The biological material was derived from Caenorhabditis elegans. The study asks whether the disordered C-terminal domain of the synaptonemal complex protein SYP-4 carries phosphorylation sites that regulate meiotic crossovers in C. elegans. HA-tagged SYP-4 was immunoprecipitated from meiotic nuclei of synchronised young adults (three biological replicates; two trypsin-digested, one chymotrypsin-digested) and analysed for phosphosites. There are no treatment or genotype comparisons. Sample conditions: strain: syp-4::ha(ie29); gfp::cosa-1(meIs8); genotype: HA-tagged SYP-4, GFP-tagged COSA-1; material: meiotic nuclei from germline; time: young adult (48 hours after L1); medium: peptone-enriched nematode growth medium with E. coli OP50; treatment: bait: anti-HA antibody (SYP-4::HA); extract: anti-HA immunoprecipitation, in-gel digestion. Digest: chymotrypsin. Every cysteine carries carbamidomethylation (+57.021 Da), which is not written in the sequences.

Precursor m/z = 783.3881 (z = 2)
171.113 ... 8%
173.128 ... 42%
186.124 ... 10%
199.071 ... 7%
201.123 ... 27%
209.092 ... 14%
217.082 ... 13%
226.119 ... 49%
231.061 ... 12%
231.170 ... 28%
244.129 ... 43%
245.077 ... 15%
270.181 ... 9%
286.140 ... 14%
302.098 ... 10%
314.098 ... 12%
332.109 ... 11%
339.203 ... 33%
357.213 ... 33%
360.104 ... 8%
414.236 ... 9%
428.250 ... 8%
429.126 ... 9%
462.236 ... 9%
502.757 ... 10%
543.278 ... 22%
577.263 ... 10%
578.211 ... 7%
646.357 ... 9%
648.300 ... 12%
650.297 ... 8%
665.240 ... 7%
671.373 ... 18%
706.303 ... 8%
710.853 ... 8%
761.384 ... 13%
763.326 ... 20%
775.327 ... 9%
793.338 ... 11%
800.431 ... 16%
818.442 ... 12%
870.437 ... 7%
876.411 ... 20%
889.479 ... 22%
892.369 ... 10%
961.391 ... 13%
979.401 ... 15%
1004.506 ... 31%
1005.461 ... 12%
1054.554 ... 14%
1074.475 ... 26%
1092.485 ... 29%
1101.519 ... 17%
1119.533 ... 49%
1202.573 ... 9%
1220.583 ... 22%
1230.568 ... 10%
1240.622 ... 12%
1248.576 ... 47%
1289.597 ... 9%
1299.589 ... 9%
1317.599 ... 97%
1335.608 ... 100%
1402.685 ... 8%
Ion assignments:
- 231.17: y2
- 244.13: b2
- 357.21: b3
- 414.24: b4
- 543.28: b5
- 671.37: b6
- 818.44: b7
- 889.48: b8
- 1004.51: b9
- 502.76: b9++
- 1119.53: b10
- 1248.58: b11
- 1335.61: b12
- 226.12: b2-H2O
- 339.20: b3-H2O
- 800.43: b7-H2O
- 1101.52: b10-H2O
- 1230.57: b11-H2O
- 1317.60: b12-H2O
- 1220.58: a11
- 171.11: int LG
- 173.13: int SI-CO
- 199.07: int ES-H2O
- 201.12: int SI
- 217.08: int ES
- 231.06: int DD
- 245.08: int DE
- 302.10: int ADD
- 314.10: int DES-H2O
- 332.11: int DES
- 360.10: int DDE
- 428.25: int KLGE
- 462.24: int GEKF
Peptide call: DKLGEKFADDESIV [99%]
Modified residues: none | Elemental formula: C68H108N16O26 | Theoretical neutral mass: 1564.7621 Da | Precursor mass error: -0.3 ppm | Bond coverage: 11 of 13 | Source protein: Protein disulfide-isomerase 2 (pdi-2, Q17770) | Protein's organism: Caenorhabditis elegans | Measured neutral mass: 1564.762 Da | Order taken from the database: D1-K2, I13-V14